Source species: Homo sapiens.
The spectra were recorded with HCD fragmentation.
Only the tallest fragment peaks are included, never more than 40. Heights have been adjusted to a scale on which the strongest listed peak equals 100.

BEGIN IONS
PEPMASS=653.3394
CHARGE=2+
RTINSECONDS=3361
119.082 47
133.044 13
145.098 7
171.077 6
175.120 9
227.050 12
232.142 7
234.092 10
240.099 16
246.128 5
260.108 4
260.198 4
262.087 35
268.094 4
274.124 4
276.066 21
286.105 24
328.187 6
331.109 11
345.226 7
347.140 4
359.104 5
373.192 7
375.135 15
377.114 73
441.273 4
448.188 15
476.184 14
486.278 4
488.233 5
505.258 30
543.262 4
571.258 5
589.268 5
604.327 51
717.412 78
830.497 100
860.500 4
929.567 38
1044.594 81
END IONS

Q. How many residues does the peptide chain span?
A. 11 amino acid residues.

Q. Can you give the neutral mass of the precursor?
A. 1304.664 Da [(m/z − 1.00728) × 2].

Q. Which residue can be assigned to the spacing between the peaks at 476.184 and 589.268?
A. Here the gap is 113.084, a match for leucine or isoleucine (L/I) with its residue mass of 113.084.

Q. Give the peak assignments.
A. 175.120 y1 | 232.142 y2 | 345.226 y3 | 505.258 y4 | 604.327 y5 | 717.412 y6 | 830.497 y7 | 929.567 y8 | 1044.594 y9 | 262.087 b2 | 377.114 b3 | 476.184 b4 | 589.268 b5 | 488.233 y4-NH3 | 359.104 b3-H2O | 571.258 b5-H2O | 234.092 a2 | 448.188 a4 | 246.128 internal C(+57.02)I-CO | 260.108 internal VC(+57.02) | 274.124 internal C(+57.02)I | 276.066 internal C(+57.02)D | 328.187 internal DVL | 373.192 internal LVC(+57.02) | 375.135 internal C(+57.02)DV | 441.273 internal DVLL | 486.278 internal LLVC(+57.02) | 133.044 immonium C(cam)

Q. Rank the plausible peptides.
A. TC(+57.02)DVLLVC(+57.02)IGR (prob. 0.99)